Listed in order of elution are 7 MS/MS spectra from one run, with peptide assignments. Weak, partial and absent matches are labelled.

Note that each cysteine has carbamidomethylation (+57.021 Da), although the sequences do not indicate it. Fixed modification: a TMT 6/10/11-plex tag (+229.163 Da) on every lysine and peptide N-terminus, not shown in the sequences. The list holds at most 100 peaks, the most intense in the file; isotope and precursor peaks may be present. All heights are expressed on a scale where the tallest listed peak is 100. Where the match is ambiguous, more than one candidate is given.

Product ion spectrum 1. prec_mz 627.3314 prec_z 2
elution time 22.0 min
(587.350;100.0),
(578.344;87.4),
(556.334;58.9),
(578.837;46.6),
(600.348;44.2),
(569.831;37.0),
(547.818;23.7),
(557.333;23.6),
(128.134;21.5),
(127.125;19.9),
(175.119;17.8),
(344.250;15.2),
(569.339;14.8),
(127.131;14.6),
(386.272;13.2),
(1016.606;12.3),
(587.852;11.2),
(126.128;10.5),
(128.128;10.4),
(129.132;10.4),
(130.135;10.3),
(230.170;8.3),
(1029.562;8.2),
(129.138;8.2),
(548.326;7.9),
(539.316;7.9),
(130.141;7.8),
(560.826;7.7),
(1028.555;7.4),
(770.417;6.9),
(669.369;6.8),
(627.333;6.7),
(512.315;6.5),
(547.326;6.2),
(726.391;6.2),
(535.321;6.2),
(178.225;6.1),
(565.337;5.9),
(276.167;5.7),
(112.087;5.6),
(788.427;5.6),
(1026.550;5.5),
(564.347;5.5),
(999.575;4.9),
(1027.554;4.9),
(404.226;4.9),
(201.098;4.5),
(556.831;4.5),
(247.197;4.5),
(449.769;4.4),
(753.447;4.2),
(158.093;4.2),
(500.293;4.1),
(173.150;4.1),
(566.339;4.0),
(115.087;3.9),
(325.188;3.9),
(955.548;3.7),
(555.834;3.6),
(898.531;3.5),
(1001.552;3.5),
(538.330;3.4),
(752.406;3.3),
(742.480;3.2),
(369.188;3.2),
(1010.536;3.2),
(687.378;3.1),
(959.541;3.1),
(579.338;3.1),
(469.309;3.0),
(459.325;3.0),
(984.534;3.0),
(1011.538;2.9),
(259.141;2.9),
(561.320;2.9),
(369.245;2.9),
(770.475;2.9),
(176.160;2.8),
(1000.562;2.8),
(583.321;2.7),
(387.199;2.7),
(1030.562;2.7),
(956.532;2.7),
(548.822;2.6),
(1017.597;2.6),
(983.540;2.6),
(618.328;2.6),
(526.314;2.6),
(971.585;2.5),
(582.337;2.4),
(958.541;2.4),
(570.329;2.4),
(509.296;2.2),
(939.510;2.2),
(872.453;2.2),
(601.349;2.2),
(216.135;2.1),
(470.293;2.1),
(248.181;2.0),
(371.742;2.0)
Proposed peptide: RTS(+79.97)PVQTR (almost certain, 98%)
Interpreted peaks: 578.344 precursor-H3PO4 2+; 600.348 y5; 128.134 reporter; 127.125 reporter; 175.119 y1; 127.131 reporter; 386.272 b1; 126.128 reporter; 128.128 reporter; 129.132 reporter; 130.135 reporter; 230.170 tag ion; 129.138 reporter; 130.141 reporter; 770.417 y7-H3PO4; 669.369 y6-H3PO4; 627.333 precursor 2+; 276.167 y2; 112.087 immonium R-NH3; 404.226 y3; 158.093 y1-NH3; 325.188 int. PVQ; 469.309 b2-H2O; 459.325 a2; 259.141 y2-NH3; 583.321 y5-NH3; 387.199 y3-NH3; 618.328 precursor-H2O 2+; 582.337 y5-H2O; 601.349 y5 iso1; 470.293 b2-NH3

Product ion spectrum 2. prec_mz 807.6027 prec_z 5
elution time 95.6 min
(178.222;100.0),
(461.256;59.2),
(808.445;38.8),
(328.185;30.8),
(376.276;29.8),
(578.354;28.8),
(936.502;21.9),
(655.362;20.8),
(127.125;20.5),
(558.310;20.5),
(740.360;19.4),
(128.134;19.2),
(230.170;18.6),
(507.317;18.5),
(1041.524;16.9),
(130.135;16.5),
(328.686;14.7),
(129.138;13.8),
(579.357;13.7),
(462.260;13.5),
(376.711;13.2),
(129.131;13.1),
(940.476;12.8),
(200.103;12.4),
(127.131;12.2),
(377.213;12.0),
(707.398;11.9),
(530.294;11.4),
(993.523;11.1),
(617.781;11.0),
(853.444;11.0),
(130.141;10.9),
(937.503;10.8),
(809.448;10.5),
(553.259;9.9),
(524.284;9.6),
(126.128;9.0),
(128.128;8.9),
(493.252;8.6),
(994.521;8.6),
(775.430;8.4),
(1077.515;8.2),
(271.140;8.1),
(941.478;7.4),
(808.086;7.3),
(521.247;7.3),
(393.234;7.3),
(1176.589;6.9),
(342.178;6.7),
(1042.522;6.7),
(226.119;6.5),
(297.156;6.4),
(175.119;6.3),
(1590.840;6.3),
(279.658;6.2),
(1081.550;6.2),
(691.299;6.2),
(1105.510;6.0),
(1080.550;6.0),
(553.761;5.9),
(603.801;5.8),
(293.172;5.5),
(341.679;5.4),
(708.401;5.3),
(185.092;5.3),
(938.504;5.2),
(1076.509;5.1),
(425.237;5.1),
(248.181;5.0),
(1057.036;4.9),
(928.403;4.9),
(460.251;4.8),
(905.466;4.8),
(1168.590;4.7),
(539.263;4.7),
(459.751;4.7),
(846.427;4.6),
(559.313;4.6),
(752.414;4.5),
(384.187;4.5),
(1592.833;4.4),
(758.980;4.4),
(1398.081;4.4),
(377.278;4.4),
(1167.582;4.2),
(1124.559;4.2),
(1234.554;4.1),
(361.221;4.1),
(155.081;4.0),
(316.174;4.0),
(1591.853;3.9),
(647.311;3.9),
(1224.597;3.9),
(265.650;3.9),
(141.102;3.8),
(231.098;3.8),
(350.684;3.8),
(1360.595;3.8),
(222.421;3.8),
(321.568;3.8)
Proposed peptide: SSGPPPPSGSSGSEAAAGAAAPASQHPATGTGAVQTEAMK (highly likely, 90%)
Interpreted peaks: 461.256 b3; 376.276 y1; 578.354 y3; 936.502 b8; 655.362 b5; 127.125 reporter; 558.310 b4; 128.134 reporter; 230.170 tag ion; 507.317 y2; 130.135 reporter; 129.138 reporter; 579.357 y3 iso1; 462.260 b3 iso1; 129.131 reporter; 200.103 int. AAG; 127.131 reporter; 707.398 y4; 993.523 b9; 130.141 reporter; 937.503 b8 iso1; 126.128 reporter; 128.128 reporter; 994.521 b9 iso1; 271.140 int. AAAG; 521.247 int. PASQH; 1590.840 y14; 1081.550 b10 iso1; 1080.550 b10; 708.401 y4 iso1; 938.504 b8 iso2; 460.251 y6-H2O 2+ iso1; 1168.590 b11 iso1; 459.751 y6-H2O 2+; 559.313 b4 iso1; 752.414 b6; 384.187 int. PASQ; 377.278 y1 iso1; 1167.582 b11; 1591.853 y14 iso1; 1224.597 b12

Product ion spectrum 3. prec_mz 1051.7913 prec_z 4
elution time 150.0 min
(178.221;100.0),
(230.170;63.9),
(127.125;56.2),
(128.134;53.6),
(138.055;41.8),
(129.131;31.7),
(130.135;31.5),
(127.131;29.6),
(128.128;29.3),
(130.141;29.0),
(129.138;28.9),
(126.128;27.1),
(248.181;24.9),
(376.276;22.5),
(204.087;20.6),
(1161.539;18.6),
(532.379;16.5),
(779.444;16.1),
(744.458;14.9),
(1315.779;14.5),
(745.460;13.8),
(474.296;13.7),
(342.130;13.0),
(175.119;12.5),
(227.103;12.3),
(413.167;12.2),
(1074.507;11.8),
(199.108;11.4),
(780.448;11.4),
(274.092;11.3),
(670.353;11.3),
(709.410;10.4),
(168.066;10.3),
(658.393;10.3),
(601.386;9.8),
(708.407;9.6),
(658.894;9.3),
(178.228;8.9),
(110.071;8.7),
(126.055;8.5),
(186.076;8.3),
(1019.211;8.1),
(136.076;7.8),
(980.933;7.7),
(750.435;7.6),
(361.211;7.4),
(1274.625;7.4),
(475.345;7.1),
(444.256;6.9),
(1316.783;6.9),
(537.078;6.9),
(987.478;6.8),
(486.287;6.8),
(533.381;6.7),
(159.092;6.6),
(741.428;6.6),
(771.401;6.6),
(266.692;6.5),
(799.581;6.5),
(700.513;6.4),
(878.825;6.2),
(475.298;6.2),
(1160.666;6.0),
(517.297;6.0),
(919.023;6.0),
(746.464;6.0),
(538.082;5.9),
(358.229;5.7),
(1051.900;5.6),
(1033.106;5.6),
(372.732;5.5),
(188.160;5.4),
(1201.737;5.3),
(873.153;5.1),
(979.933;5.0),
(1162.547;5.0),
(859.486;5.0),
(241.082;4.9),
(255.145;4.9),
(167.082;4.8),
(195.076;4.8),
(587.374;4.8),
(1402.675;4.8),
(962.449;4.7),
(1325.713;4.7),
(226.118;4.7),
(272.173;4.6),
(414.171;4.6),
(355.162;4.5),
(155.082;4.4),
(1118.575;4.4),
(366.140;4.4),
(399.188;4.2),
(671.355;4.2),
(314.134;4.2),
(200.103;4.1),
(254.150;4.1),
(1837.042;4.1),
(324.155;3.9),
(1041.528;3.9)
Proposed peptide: LKVSWENPS(+79.97)PEKPSAPESAQLSSSETPEATPR (highly likely, 95%)
Interpreted peaks: 230.170 tag ion; 127.125 reporter; 128.134 reporter; 129.131 reporter; 130.135 reporter; 127.131 reporter; 128.128 reporter; 130.141 reporter; 129.138 reporter; 126.128 reporter; 1161.539 y11; 1315.779 b7; 175.119 y1; 1074.507 y10; 670.353 y6; 658.393 b7 2+; 658.894 b7 2+ iso1; 1274.625 y12; 444.256 y4; 1316.783 b7 iso1; 987.478 y9; 159.092 immonium W; 741.428 b9-H3PO4 2+; 771.401 y7; 799.581 b3; 700.513 b2; 1160.666 b15-H3PO4 2+; 1033.106 b12-H3PO4 2+; 1201.737 b6; 1162.547 y11 iso1; 255.145 y2-NH3; 1402.675 y13; 272.173 y2; 671.355 y6 iso1

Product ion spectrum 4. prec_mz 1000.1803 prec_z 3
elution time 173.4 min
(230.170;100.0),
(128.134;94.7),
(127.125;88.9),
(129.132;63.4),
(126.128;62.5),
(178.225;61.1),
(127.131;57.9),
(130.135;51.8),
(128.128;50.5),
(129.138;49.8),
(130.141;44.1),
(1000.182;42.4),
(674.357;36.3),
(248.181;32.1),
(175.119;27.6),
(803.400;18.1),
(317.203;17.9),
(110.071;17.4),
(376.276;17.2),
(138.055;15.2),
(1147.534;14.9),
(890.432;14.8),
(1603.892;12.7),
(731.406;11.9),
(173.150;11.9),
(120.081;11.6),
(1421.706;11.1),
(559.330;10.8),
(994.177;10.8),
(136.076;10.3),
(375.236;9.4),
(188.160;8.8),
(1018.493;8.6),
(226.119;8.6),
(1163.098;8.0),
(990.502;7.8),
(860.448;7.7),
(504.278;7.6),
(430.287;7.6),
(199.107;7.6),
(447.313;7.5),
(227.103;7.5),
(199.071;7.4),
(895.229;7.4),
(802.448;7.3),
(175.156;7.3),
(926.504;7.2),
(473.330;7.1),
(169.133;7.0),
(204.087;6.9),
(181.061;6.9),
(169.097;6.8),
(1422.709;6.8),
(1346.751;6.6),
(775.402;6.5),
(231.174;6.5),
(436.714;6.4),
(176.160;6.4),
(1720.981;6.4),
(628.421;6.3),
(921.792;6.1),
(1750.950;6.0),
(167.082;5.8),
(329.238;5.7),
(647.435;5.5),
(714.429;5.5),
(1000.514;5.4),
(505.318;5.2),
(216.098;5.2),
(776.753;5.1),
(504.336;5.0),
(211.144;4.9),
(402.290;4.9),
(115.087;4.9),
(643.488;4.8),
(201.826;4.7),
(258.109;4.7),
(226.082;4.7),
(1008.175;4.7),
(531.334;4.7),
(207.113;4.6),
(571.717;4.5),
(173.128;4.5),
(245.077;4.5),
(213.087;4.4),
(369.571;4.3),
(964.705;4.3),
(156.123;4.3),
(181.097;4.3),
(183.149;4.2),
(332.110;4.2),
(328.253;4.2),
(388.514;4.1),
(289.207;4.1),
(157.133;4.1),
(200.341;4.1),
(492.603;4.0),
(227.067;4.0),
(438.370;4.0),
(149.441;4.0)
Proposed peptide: SLEDESQETFGSLEKENLESLR (almost certain, 99%)
Interpreted peaks: 230.170 tag ion; 128.134 reporter; 127.125 reporter; 129.132 reporter; 126.128 reporter; 127.131 reporter; 130.135 reporter; 128.128 reporter; 129.138 reporter; 130.141 reporter; 1000.182 precursor 3+; 674.357 b4; 175.119 y1; 803.400 b5; 317.203 b1; 1147.534 b8; 890.432 b6; 1603.892 y12; 731.406 y6; 120.081 immonium F; 559.330 b3; 994.177 precursor-H2O 3+; 375.236 y3; 1018.493 b7; 1163.098 y18 2+; 990.502 a7; 860.448 y7; 504.278 y4; 430.287 b2; 802.448 y12 2+; 926.504 y14 2+; 1346.751 y9; 775.402 a5; 231.174 tag ion iso1; 1750.950 y13; 1000.514 precursor 3+ iso1; 402.290 a2; 531.334 a3; 332.110 int. DES; 289.207 a1

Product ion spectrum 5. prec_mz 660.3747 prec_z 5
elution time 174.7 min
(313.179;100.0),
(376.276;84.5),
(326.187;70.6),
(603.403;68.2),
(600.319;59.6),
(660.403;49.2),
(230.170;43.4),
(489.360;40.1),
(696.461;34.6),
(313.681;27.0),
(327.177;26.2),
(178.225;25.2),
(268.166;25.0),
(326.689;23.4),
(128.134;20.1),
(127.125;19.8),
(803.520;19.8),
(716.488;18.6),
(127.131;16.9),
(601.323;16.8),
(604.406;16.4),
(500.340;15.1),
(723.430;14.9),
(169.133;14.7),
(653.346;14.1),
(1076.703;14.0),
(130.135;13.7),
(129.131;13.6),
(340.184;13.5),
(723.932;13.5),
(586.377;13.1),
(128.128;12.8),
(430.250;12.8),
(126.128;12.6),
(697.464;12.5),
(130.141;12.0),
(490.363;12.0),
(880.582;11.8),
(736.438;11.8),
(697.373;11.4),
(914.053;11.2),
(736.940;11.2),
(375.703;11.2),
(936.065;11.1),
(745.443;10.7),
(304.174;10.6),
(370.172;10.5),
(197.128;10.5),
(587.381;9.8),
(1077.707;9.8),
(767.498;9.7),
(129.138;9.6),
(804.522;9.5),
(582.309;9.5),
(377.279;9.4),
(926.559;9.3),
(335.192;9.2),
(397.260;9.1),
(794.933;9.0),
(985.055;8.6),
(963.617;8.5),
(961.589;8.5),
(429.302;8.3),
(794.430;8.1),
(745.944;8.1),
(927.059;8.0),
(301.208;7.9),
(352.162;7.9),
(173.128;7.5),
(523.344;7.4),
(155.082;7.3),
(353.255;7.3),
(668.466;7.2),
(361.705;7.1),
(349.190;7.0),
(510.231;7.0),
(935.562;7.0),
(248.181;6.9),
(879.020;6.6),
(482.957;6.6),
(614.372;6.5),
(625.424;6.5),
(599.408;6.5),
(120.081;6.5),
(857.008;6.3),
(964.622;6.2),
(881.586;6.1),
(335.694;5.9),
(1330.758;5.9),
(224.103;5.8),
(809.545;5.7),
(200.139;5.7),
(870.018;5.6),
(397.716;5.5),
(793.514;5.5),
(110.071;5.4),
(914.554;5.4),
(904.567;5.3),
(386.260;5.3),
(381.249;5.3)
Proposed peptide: AETS(+79.97)PPPVAAKPVALPGSQGTSLNLK (highly likely, 85%); else AET(+79.97)SPPPVAAKPVALPGSQGTSLNLK (less likely, 10%)
Positional isomers that this scan does not fully resolve.
Interpreted peaks for the leading candidate: 376.276 y1; 603.403 y3; 600.319 b4-H3PO4; 230.170 tag ion; 489.360 y2; 696.461 int. PVAAK; 268.166 int. PVA; 128.134 reporter; 127.125 reporter; 803.520 y5; 716.488 y4; 127.131 reporter; 601.323 b4-H3PO4 iso1; 604.406 y3 iso1; 500.340 int. AAK; 130.135 reporter; 129.131 reporter; 586.377 y3-NH3; 128.128 reporter; 430.250 b2; 126.128 reporter; 697.464 int. PVAAK iso1; 130.141 reporter; 490.363 y2 iso1; 697.373 b5-H3PO4; 936.065 b15-H3PO4 2+ iso1; 745.443 b11-H3PO4 2+; 370.172 int. PGSQ; 587.381 y3-NH3 iso1; 129.138 reporter; 804.522 y5 iso1; 377.279 y1 iso1; 794.933 b11 2+ iso1; 961.589 y7; 794.430 b11 2+; 745.944 b11-H3PO4 2+ iso1; 301.208 b1; 935.562 b15-H3PO4 2+; 879.020 b14-H3PO4 2+; 625.424 int. AKPV; 599.408 int. VAAK; 1330.758 y11; 793.514 int. PPVAAK; 904.567 y6; 381.249 int. PVAL

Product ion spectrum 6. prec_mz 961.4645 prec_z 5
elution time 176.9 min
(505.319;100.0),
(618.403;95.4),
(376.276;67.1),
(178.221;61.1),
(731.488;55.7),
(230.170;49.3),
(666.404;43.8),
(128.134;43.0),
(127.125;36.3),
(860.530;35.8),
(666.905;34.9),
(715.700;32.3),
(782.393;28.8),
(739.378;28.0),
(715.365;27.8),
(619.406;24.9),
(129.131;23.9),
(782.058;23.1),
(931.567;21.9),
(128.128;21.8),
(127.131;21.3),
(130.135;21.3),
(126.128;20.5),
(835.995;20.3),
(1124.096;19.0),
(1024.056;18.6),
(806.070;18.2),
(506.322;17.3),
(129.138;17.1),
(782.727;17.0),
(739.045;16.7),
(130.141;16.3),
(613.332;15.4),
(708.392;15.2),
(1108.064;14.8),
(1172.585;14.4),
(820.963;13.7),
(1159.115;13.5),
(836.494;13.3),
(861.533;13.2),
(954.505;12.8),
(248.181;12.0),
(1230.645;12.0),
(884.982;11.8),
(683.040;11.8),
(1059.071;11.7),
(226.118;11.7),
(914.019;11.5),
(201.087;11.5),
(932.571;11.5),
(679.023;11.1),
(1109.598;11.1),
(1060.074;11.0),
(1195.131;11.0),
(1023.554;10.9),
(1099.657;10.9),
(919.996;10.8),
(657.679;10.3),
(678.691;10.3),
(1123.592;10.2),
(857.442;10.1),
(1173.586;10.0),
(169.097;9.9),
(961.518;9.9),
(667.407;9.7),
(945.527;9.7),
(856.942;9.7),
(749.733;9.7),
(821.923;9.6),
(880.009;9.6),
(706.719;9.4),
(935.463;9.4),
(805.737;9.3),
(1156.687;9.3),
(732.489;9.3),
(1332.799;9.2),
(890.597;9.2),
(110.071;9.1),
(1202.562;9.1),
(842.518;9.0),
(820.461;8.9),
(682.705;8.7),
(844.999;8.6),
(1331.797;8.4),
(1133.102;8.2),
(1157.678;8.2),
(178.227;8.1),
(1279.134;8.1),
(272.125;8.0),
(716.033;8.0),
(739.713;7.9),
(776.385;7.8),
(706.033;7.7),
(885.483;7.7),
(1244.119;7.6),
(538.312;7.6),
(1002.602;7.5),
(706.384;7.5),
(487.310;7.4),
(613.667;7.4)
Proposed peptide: FKRPQFS(+79.97)PIESCQAEAAAASNGTGDEEDDGPAAELLEK (almost certain, 99%)
Interpreted peaks: 505.319 y2; 618.403 y3; 376.276 y1; 731.488 y4; 230.170 tag ion; 666.404 b7-H3PO4 2+; 128.134 reporter; 127.125 reporter; 860.530 y5; 666.905 b7-H3PO4 2+ iso1; 715.700 b13 3+ iso1; 782.393 b15 3+ iso1; 739.378 b14 3+ iso1; 715.365 b13 3+; 619.406 y3 iso1; 129.131 reporter; 782.058 b15 3+; 931.567 y6; 128.128 reporter; 127.131 reporter; 130.135 reporter; 126.128 reporter; 835.995 b10-H3PO4 2+; 1124.096 b15-H3PO4 2+ iso1; 1024.056 b13-H3PO4 2+ iso1; 806.070 b16 3+ iso1; 506.322 y2 iso1; 129.138 reporter; 782.727 b15 3+ iso2; 739.045 b14 3+; 130.141 reporter; 1108.064 b14 2+; 1172.585 b15 2+; 820.963 b9 2+ iso1; 1159.115 b16-H3PO4 2+; 836.494 b10-H3PO4 2+ iso1; 861.533 y5 iso1; 884.982 b10 2+; 1059.071 b14-H3PO4 2+; 226.118 int. PQ; 201.087 int. AE; 932.571 y6 iso1; 1023.554 b13-H3PO4 2+; 1099.657 y8; 1123.592 b15-H3PO4 2+; 169.097 int. PA; 667.407 b7-H3PO4 2+ iso2; 805.737 b16 3+; 1156.687 y9; 732.489 y4 iso1; 1332.799 b7-H3PO4 iso1; 890.597 b3; 842.518 y5-H2O; 820.461 b9 2+; 1331.797 b7-H3PO4; 1279.134 b18 2+; 272.125 int. AEA; 716.033 b13 3+ iso2; 739.713 b14 3+ iso2; 885.483 b10 2+ iso1; 1002.602 y7; 706.384 b7-H2O 2+; 487.310 y2-H2O

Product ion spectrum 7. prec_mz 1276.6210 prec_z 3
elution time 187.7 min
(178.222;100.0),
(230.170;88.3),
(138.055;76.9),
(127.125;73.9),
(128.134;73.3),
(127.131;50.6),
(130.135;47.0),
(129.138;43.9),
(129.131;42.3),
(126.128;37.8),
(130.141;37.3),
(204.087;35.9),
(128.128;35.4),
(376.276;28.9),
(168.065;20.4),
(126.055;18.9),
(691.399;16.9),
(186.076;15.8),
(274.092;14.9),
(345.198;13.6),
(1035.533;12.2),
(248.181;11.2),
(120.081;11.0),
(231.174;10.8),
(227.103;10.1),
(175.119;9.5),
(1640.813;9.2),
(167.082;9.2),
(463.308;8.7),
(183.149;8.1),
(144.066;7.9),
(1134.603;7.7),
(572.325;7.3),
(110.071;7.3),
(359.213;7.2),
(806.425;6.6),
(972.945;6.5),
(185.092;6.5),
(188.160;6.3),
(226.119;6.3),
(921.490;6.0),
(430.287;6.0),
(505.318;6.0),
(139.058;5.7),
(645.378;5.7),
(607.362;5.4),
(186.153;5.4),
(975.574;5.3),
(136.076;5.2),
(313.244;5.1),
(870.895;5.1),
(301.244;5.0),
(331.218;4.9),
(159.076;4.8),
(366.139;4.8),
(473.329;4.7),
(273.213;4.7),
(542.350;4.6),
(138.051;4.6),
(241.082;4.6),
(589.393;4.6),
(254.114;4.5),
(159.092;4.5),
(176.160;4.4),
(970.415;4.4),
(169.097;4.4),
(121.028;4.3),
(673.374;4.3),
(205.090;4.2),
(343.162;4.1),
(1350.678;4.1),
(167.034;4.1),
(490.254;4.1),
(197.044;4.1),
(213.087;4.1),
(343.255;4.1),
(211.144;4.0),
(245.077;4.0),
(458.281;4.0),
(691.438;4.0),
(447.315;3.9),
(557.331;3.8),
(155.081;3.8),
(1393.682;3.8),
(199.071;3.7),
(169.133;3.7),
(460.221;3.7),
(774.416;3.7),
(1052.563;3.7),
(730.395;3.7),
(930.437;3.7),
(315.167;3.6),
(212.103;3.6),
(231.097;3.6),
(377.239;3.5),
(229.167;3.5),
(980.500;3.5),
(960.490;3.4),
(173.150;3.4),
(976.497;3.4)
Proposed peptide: DLNTTFNVSEES(+79.97)PSKPSFQEFVDWEK (more likely than not, 70%); else DLNTTFNVSEESPS(+79.97)KPSFQEFVDWEK (less likely, 20%)
Positional isomers that this scan does not fully resolve.
Interpreted peaks for the leading candidate: 230.170 tag ion; 127.125 reporter; 128.134 reporter; 127.131 reporter; 130.135 reporter; 129.138 reporter; 129.131 reporter; 126.128 reporter; 130.141 reporter; 128.128 reporter; 376.276 y1; 691.399 y3; 345.198 b1; 1035.533 b7; 120.081 immonium F; 231.174 tag ion iso1; 1640.813 y11; 1134.603 b8; 572.325 b3; 806.425 y4; 921.490 b6; 430.287 a2; 505.318 y2; 645.378 a4; 159.092 immonium W; 673.374 b4; 1350.678 b10; 458.281 b2; 774.416 b5; 1052.563 y6

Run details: Source species: Mus musculus. Lysis, trypsin digestion, TMT labelling, pooling, Fe-NTA phosphopeptide enrichment; nanoLC C18 180 min gradient on Orbitrap Fusion Lumos, DDA with HCD MS2 in Orbitrap. Recorded for this sample: strain: mouse embryonic fibroblasts; material: cells; medium: 25 mM glucose medium; extract: Fe-NTA phosphopeptide enrichment; mixed genotypes: IRE1 knockout and IRE1 knockout with IRE1-HA re-expression. Digestion was done with trypsin. Instrument = Orbitrap Fusion Lumos; fragmentation = HCD.